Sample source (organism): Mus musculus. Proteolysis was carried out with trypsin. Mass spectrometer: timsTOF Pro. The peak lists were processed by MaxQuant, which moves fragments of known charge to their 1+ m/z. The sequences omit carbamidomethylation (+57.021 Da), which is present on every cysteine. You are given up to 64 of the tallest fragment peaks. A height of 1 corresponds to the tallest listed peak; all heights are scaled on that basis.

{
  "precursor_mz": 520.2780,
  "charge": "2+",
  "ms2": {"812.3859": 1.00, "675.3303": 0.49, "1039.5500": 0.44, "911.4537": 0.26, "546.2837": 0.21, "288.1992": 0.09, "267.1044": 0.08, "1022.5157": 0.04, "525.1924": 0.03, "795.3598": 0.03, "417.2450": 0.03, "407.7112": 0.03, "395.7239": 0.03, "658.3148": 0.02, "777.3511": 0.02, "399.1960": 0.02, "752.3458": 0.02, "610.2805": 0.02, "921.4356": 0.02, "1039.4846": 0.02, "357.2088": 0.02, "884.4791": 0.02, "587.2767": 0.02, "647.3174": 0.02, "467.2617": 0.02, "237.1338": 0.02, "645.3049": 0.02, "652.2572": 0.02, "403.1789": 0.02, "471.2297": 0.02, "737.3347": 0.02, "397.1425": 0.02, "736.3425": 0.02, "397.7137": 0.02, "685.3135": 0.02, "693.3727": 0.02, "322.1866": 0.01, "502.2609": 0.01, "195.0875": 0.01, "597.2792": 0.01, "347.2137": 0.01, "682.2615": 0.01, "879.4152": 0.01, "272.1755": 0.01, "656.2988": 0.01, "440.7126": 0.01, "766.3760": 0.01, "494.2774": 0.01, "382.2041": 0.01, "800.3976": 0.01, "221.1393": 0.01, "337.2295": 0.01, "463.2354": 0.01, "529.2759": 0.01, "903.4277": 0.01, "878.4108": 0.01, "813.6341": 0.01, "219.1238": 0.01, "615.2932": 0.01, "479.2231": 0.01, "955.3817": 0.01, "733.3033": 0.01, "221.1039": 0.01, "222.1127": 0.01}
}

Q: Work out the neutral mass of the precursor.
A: 1038.541 Da, found by subtracting 1.00728 from the m/z and multiplying the difference by 2.

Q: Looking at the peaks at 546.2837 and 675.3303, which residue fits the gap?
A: The distance between the peaks is 129.0466, which fits the residue mass of glutamate (E), 129.0426.

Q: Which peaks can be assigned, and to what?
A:
  812.3859 y(6)
  675.3303 y(5)
  1039.5500 parent
  911.4537 y(7)
  546.2837 y(4)
  288.1992 y(2)
  525.1924 HEEE internal
  795.3598 y(6)-NH3
  417.2450 y(3)
  658.3148 y(5)-NH3
  752.3458 b(6)
  237.1338 VH internal
  347.2137 b(3)-H2O
  494.2774 b(4)
  337.2295 a(3)

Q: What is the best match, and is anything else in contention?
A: KVHEEEIR [very strong]